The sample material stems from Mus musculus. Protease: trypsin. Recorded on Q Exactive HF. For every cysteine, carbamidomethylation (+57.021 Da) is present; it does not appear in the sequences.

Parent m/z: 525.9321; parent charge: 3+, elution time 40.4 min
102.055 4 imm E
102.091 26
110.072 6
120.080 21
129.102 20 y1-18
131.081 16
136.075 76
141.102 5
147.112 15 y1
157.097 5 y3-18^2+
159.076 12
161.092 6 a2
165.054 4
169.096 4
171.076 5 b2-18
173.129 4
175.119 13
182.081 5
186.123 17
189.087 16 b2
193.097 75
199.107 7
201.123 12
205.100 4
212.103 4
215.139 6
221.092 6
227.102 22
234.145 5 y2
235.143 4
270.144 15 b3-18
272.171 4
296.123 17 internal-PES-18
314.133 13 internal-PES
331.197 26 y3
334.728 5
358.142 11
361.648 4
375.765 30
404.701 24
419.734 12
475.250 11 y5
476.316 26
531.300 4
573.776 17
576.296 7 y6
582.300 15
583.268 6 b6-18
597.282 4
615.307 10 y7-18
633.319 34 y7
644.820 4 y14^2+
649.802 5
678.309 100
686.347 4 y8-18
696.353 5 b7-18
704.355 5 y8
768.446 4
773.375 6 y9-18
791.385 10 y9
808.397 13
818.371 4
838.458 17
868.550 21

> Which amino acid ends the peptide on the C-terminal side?
K (lysine).

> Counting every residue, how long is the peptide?
The peptide has 17 residues.

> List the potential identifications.
TSVPESIASAGTGSPSK (very high)

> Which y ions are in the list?
y1, y2, y3, y5, y6, y7, y8, y9 and y14.